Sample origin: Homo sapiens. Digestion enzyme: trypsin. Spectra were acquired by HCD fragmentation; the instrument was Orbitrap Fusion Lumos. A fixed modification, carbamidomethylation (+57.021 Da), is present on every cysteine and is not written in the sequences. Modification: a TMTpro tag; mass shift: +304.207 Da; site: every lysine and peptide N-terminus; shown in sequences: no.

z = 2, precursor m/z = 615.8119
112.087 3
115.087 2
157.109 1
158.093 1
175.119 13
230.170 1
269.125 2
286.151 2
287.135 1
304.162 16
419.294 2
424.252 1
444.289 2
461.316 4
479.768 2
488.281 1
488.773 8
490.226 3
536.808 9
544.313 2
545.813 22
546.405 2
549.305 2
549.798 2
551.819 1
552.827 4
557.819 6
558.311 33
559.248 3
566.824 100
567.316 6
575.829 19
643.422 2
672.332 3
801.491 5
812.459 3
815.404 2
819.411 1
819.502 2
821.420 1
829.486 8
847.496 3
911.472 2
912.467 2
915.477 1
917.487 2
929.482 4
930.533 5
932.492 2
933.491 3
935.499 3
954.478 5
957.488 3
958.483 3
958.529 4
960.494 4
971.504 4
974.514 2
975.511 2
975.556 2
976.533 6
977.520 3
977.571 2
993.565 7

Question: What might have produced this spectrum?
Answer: RLS(+79.97)GEER, very strong, 99%

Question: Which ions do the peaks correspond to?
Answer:
| m/z | ion |
|---|---|
| 175.12 | y1 |
| 304.16 | y2 |
| 490.23 | y4 |
| 461.32 | b1 |
| 157.11 | y1-H2O |
| 158.09 | y1-NH3 |
| 286.15 | y2-H2O |
| 287.14 | y2-NH3 |
| 559.25 | y5-H3PO4 |
| 672.33 | y6-H3PO4 |
| 643.42 | b3-H3PO4 |
| 829.49 | b5-H3PO4 |
| 958.53 | b6-H3PO4 |
| 479.77 | b6-H3PO4++ |
| 546.41 | a2 |
| 566.82 | precursor-H3PO4++ |
| 112.09 | imm R-NH3 |